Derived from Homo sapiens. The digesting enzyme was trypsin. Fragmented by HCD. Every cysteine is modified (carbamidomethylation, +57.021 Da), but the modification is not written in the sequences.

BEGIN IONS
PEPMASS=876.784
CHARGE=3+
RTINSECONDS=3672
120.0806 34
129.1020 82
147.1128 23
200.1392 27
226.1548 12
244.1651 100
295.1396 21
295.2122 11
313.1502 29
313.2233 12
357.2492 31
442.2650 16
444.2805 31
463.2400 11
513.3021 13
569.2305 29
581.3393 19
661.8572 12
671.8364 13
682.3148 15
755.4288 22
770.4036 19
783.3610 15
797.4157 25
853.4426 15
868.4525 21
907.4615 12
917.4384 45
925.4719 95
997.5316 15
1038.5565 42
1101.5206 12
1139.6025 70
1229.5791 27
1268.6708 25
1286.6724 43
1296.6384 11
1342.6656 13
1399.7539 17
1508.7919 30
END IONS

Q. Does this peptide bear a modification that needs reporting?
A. Yes (oxidation on M8).

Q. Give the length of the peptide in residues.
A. Number of residues: 24.

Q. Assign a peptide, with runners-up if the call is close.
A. AKLEAQEM[+15.9949]PSQLFTLGASEHSPLK (fairly high, 95%)

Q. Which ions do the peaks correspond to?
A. F immonium 120.0806, y1-H2O 129.1020, y1 147.1128, b2 200.1392, PSQ-H2O internal 295.1396, b3-H2O 295.2122, PSQ internal 313.1502, b3 313.2233, y3 357.2492, b4 442.2650, y4 444.2805, y9 2+ 463.2400, b5 513.3021, y5 581.3393, b12 2+ 671.8364, b7 770.4036, y7 797.4157, b8-CH4SO 853.4426, y8 868.4525, y9-H2O 907.4615, b8 917.4384, y9 925.4719, y10 1038.5565, b10 1101.5206, y11 1139.6025, b11 1229.5791, y12-H2O 1268.6708, y12 1286.6724, b12 1342.6656, y13 1399.7539

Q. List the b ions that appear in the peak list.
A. b2, b3, b4, b5, b7, b8, b10, b11 and b12.

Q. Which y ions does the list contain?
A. y1, y3, y4, y5, y7, y8, y9, y10, y11, y12 and y13.

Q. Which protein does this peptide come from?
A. Nectin-2 (NECTIN2, Q92692), residues 413 to 436.